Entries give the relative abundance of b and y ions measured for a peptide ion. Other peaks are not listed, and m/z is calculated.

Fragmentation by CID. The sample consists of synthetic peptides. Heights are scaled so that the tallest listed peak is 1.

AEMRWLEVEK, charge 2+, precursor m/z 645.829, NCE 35
(201.087 0.01) "b2+"
(276.155 0.06) "y2+"
(309.179 0.01) "y5++"
(332.127 0.01) "b3+"
(337.658 0.01) "b5++"
(375.224 0.13) "y3+"
(394.200 0.01) "b6++"
(402.219 0.01) "y6++"
(458.721 0.02) "b7++"
(480.269 0.01) "y7++"
(488.229 0.05) "b4+"
(504.266 0.06) "y4+"
(508.255 0.08) "b8++"
(545.789 1.00) "y8++"
(572.776 0.01) "b9++"
(610.311 0.01) "y9++"
(617.350 0.29) "y5+"
(674.308 0.03) "b5+"
(787.392 0.14) "b6+"
(803.430 0.04) "y6+"
(916.435 0.40) "b7+"
(959.531 0.01) "y7+"
(1015.503 0.34) "b8+"
(1090.571 0.01) "y8+"
(1144.546 0.35) "b9+"
(1219.614 0.01) "y9+"

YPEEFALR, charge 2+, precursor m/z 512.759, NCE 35
(175.119 0.03) "y1+"
(253.658 0.01) "y4++"
(261.123 0.09) "b2+"
(288.203 0.05) "y2+"
(318.179 0.01) "y5++"
(359.240 0.07) "y3+"
(382.701 0.01) "y6++"
(390.166 0.05) "b3+"
(431.227 1.00) "y7++"
(506.309 0.15) "y4+"
(519.209 0.01) "b4+"
(635.351 0.16) "y5+"
(666.277 0.02) "b5+"
(737.314 0.01) "b6+"
(764.394 0.38) "y6+"
(850.398 0.01) "b7+"
(861.446 0.13) "y7+"

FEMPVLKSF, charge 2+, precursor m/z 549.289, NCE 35
(166.086 0.12) "y1+"
(253.118 0.16) "y2+"
(277.118 0.78) "b2+"
(297.186 0.03) "y5++"
(345.713 0.04) "y6++"
(381.213 0.17) "y3+"
(408.159 0.31) "b3+"
(411.233 0.26) "y7++"
(423.233 0.03) "b7++"
(466.749 0.55) "b8++"
(494.297 0.12) "y4+"
(505.212 0.09) "b4+"
(593.366 0.04) "y5+"
(604.280 0.05) "b5+"
(690.419 1.00) "y6+"
(717.364 0.18) "b6+"
(821.459 0.51) "y7+"
(845.459 0.18) "b7+"
(932.491 0.24) "b8+"
(950.502 0.03) "y8+"

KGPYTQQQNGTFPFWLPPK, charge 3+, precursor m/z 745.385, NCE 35
(244.166 0.06) "y2+"
(274.147 0.03) "b5++"
(283.176 0.03) "b3+"
(338.177 0.03) "b6++"
(341.218 0.94) "y3+"
(394.229 0.01) "y6++"
(402.206 0.04) "b7++"
(442.755 0.44) "y7++"
(446.240 0.10) "b4+"
(454.302 0.18) "y4+"
(466.235 0.11) "b8++"
(516.289 0.25) "y8++"
(523.257 0.17) "b9++"
(547.287 0.08) "b5+"
(551.767 0.17) "b10++"
(566.813 0.09) "y9++"
(595.324 0.05) "y10++"
(602.291 0.38) "b11++"
(640.382 0.26) "y5+"
(652.345 0.23) "y11++"
(675.346 0.35) "b6+"
(716.375 0.28) "y12++"
(724.352 0.88) "b13++"
(787.450 0.12) "y6+"
(797.886 0.08) "b14++"
(803.405 0.15) "b7+"
(844.433 0.11) "y14++"
(884.503 1.00) "y7+"
(890.926 0.22) "b15++"
(931.463 0.26) "b8+"
(976.489 0.09) "y16++"
(995.994 0.40) "b17++"
(1025.015 0.06) "y17++"
(1031.571 0.53) "y8+"
(1045.506 0.15) "b9+"
(1102.528 0.04) "b10+"
(1132.619 0.14) "y9+"
(1189.641 0.11) "y10+"
(1203.575 0.10) "b11+"
(1303.683 0.05) "y11+"

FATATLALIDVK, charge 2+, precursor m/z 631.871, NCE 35
(219.113 0.13) "b2+"
(246.181 0.21) "y2+"
(320.160 0.12) "b3+"
(361.208 0.48) "y3+"
(386.252 0.01) "y7++"
(391.198 0.07) "b4+"
(436.776 0.01) "y8++"
(472.295 0.01) "y9++"
(474.292 0.59) "y4+"
(492.245 0.10) "b5+"
(522.819 0.14) "y10++"
(558.337 0.01) "y11++"
(587.376 0.69) "y5+"
(605.329 0.24) "b6+"
(658.413 1.00) "y6+"
(676.366 0.15) "b7+"
(771.497 0.70) "y7+"
(789.451 0.22) "b8+"
(872.545 0.68) "y8+"
(902.535 0.33) "b9+"
(943.582 0.25) "y9+"
(1017.562 0.13) "b10+"
(1044.630 0.55) "y10+"
(1115.667 0.04) "y11+"
(1116.630 0.11) "b11+"

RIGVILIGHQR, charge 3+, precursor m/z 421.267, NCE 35
(152.092 0.01) "y2++"
(164.111 0.01) "b3++"
(175.119 0.11) "y1+"
(220.622 0.17) "y3++"
(249.133 0.20) "y4++"
(270.187 0.03) "b5++"
(270.192 0.03) "b2+"
(303.178 0.13) "y2+"
(305.675 0.35) "y5++"
(326.729 0.13) "b6++"
(327.214 0.13) "b3+"
(362.217 0.20) "y6++"
(383.271 0.56) "b7++"
(411.782 0.73) "b8++"
(426.282 0.14) "b4+"
(440.236 0.22) "y3+"
(468.293 0.05) "y8++"
(480.311 0.19) "b9++"
(496.804 0.03) "y9++"
(497.258 1.00) "y4+"
(539.366 0.71) "b5+"
(544.340 0.15) "b10++"
(553.346 0.12) "y10++"
(610.342 0.43) "y5+"
(652.450 0.70) "b6+"
(723.426 0.10) "y6+"
(765.535 0.09) "b7+"
(822.556 0.04) "b8+"
(836.510 0.01) "y7+"

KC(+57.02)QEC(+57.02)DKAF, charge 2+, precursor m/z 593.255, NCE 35
(237.123 0.11) "y2+"
(273.621 0.02) "b4++"
(289.133 0.10) "b2+"
(365.218 0.13) "y3+"
(385.163 0.01) "y6++"
(411.149 0.01) "b6++"
(417.191 0.08) "b3+"
(449.192 0.02) "y7++"
(475.197 0.10) "b7++"
(480.245 0.09) "y4+"
(510.716 1.00) "b8++"
(529.208 0.17) "y8++"
(546.234 0.14) "b4+"
(640.276 0.09) "y5+"
(706.265 0.10) "b5+"
(769.319 0.08) "y6+"
(821.292 0.42) "b6+"
(897.377 0.08) "y7+"
(949.387 0.34) "b7+"
(1020.424 0.01) "b8+"
(1057.408 0.36) "y8+"

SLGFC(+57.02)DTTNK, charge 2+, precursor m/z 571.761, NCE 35
(201.123 0.15) "b2+"
(258.145 0.08) "b3+"
(261.156 0.03) "y2+"
(289.643 0.01) "y5++"
(362.203 0.04) "y3+"
(369.658 0.04) "y6++"
(405.213 0.07) "b4+"
(443.192 0.04) "y7++"
(463.251 0.08) "y4+"
(471.703 0.26) "y8++"
(528.245 0.08) "y9++"
(565.244 0.01) "b5+"
(578.278 0.07) "y5+"
(680.271 0.03) "b6+"
(738.309 0.46) "y6+"
(781.319 0.03) "b7+"
(882.366 0.02) "b8+"
(885.377 0.11) "y7+"
(942.399 1.00) "y8+"
(996.409 0.02) "b9+"

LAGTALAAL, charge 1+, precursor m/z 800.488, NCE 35
(242.150 0.01) "b3+"
(274.176 0.01) "y3+"
(343.198 0.01) "b4+"
(387.260 0.02) "y4+"
(414.235 0.11) "b5+"
(458.297 0.03) "y5+"
(527.319 0.22) "b6+"
(559.345 0.03) "y6+"
(598.356 0.58) "b7+"
(616.366 0.07) "y7+"
(669.393 1.00) "b8+"
(687.404 0.04) "y8+"

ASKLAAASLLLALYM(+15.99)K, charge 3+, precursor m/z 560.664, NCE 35
(159.076 0.01) "b2+"
(229.109 0.01) "y3++"
(236.150 0.01) "b5++"
(271.668 0.01) "b6++"
(287.171 0.06) "b3+"
(294.148 0.11) "y2+"
(307.187 0.01) "b7++"
(321.170 0.02) "y5++"
(377.712 0.15) "y6++"
(400.255 0.07) "b4+"
(407.245 0.13) "b9++"
(434.254 0.10) "y7++"
(457.212 0.82) "y3+"
(463.787 0.53) "b10++"
(471.293 0.13) "b5+"
(490.796 0.13) "y8++"
(520.329 0.93) "b11++"
(534.312 0.11) "y9++"
(542.330 0.79) "b6+"
(555.848 0.01) "b12++"
(570.296 0.51) "y4+"
(605.349 0.02) "y11++"
(612.390 0.56) "b13++"
(613.367 0.17) "b7+"
(641.333 1.00) "y5+"
(693.921 0.10) "b14++"
(697.410 0.07) "y13++"
(700.399 0.07) "b8+"
(754.417 0.68) "y6+"
(761.457 0.07) "y14++"
(767.439 0.37) "b15++"
(813.483 0.25) "b9+"
(867.501 0.13) "y7+"
(926.567 0.22) "b10+"
(980.585 0.01) "y8+"
(1039.651 0.03) "b11+"
(1067.617 0.01) "y9+"
(1110.688 0.04) "b12+"

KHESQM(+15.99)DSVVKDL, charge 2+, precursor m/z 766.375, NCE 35
(247.129 0.01) "y2+"
(266.161 0.02) "b2+"
(375.224 0.14) "y3+"
(379.169 0.01) "b6++"
(388.213 0.01) "y7++"
(395.204 0.02) "b3+"
(474.292 0.07) "y4+"
(480.198 0.02) "b8++"
(482.236 0.01) "b4+"
(529.732 0.10) "b9++"
(569.276 0.01) "y10++"
(573.361 0.02) "y5+"
(579.266 0.09) "b10++"
(610.294 0.01) "b5+"
(643.314 0.09) "b11++"
(660.393 0.18) "y6+"
(700.827 0.52) "b12++"
(702.327 1.00) "y12++"
(757.330 0.26) "b6+"
(775.420 0.02) "y7+"